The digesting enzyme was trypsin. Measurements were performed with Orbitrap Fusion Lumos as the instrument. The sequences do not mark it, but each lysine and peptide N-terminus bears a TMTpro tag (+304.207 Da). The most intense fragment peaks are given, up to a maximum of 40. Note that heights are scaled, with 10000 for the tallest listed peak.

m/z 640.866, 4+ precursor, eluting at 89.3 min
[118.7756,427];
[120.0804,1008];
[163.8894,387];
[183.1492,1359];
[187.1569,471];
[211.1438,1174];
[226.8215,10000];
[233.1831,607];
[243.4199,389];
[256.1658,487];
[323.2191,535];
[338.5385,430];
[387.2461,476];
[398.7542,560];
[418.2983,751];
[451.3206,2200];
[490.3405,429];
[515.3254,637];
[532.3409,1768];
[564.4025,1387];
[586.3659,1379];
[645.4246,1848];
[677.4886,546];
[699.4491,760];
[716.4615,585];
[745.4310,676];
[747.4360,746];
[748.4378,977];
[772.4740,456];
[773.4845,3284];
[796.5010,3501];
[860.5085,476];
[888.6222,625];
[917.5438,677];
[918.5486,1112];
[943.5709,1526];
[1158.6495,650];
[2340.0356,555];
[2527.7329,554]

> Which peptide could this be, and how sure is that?
- LNLAGVSGSADLSQFPIALVQR: 99%

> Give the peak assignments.
imm(F) (120.0804), y7++ (398.7542), b1 (418.2983), y4 (515.3254), b2 (532.3409), y5 (586.3659), b3 (645.4246), y6 (699.4491), b4 (716.4615), b5 (773.4845), y7 (796.5010), y8 (943.5709)